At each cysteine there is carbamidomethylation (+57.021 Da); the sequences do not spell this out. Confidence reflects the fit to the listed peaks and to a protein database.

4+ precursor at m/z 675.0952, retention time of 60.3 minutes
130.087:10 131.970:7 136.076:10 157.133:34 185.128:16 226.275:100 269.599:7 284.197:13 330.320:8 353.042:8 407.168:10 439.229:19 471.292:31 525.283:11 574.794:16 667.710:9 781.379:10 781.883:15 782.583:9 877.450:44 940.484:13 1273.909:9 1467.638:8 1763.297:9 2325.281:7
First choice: ALVAYHEVGHAICGTLQPGHDPVQK, 90%
PTMs: only the fixed ones; Elemental formula: C119H185N35O35S; Monoisotopic mass: 2696.3493 Da; Share of listed intensity explained: 55%; Cleavages seen: 6 of 24; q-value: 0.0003; Protein match: AAA+ ATPase domain-containing protein (CHLRE_17g720050v5, A8J6C7); Protein positions: 472-496; Protein's organism: Chlamydomonas reinhardtii; Residues whose order the peaks leave open: A1-L2, A4-G9, H10-A11, I12-Q17, P18-D21, P22-K25
Peak labels:
130.087 10 y1-NH3
131.970 7 unassigned
136.076 10 immonium Y
157.133 34 a2
185.128 16 b2
226.275 100 unassigned
269.599 7 unassigned
284.197 13 b3
330.320 8 unassigned
353.042 8 unassigned
407.168 10 internal PGHD
439.229 19 y8++
471.292 31 y4
525.283 11 unassigned
574.794 16 b11++
667.710 9 unassigned
781.379 10 b15-H2O++
781.883 15 b15-H2O++ M+1
782.583 9 unassigned
877.450 44 y8
940.484 13 b9
1273.909 9 unassigned
1467.638 8 unassigned
1763.297 9 unassigned
2325.281 7 unassigned

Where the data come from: Organisms in this study: Synechocystis sp. PCC 6803 and Chlamydomonas reinhardtii. Digitonin lysis, anti-VIPP1 (Protein A Dynabeads) or anti-FLAG M2 immunoprecipitation, SDS-PAGE, in-gel reduction, alkylation and trypsin digestion; nano-LC C18 with Orbitrap Exploris 480 FAIMS DDA or Orbitrap Astral DIA. The sample: extract: co-immunoprecipitation eluate, in-gel trypsin digest. Digestion enzyme: trypsin. Fragmentation method: HCD.